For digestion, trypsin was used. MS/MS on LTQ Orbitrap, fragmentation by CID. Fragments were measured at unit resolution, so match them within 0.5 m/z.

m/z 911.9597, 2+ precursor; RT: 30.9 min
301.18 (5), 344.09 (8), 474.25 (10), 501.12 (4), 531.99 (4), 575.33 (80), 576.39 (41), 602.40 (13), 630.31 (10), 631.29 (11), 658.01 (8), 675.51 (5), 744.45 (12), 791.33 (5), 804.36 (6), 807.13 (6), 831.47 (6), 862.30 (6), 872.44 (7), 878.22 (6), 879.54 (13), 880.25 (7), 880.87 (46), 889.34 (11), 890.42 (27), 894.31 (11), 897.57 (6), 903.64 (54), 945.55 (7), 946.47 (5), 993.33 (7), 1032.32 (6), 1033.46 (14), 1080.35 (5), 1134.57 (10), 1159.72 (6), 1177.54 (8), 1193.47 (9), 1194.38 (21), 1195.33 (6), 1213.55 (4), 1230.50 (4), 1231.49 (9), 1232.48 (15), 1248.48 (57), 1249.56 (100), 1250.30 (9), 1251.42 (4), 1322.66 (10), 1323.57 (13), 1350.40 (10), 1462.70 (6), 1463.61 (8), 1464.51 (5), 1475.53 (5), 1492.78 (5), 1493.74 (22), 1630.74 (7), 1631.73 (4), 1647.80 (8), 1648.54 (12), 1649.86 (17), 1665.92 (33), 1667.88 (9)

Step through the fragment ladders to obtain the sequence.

The precursor m/z of 911.9597 at charge 2+ translates to a neutral mass of 1821.905 Da.

For the y series, read from the C-terminus and start from water plus a proton (19.018):
y? 474.25: +455.23 = an open gap
y? 575.33: +101.08 = T
y? 791.33: +216.00 = perhaps C + L/I, or D + T, or E + S (order unknown)
y? 878.22: +86.89 = S
y? 1193.47: +315.25 = perhaps E + W (order unknown)
y? 1322.66: +129.19 = E
y? 1492.78: +170.12 = perhaps A + V, or G + L/I (order unknown)
Step from the last y ion to MH+: 330.13 = T with the terminal +229.16

The b series goes from the N-terminus, and its starting value is a proton (1.007):
b? 501.12: +500.11 = perhaps D + R, after taking off the terminal +229.16 (order unknown)
b? 630.31: +129.19 = E
b? 744.45: +114.14 = N
b? 831.47: +87.02 = S
b? 945.55: +114.08 = N
b? 1032.32: +86.77 = S
b? 1248.48: +216.16 = perhaps C + L/I, or D + T, or E + S (order unknown)
b? 1462.70: +214.22 = perhaps D + V, or L/I + T (order unknown)
b? 1648.54: +185.84 = W
Spacing between the final b ion and MH+ minus water: 156.36 = R

Across the two ladders, b 1462.70 to the complement of y 474.25: 113.03 = L/I

The steps fix (+229.16)-T<170.12>ENSNS<216.16>TLWR, where a mass stands for residues that they leave open. Leu and Ile weigh the same, so both are written L.

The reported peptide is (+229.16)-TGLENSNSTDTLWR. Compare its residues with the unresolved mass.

- GL: calculated 170.106, observed 170.12
- TD: calculated 216.075, observed 216.16
Calculated mass 1821.906 Da; observed 1821.905 Da.

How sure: 99%
Fragment annotation: y2-NH3 344.09, y3 474.25, b3 501.12, y4 575.33, y4 13C 576.39, a4 602.40, b4 630.31, b5 744.45, y6 791.33, b6 831.47, y7 878.22, b7 945.55, b7 13C 946.47, b8 1032.32, y10 1193.47, b10-H2O 1230.50, b10-NH3 1231.49, b10 1248.48, y11 1322.66, b12 1462.70, y13-NH3 1475.53, y13 1492.78, b13-H2O 1630.74, b13 1648.54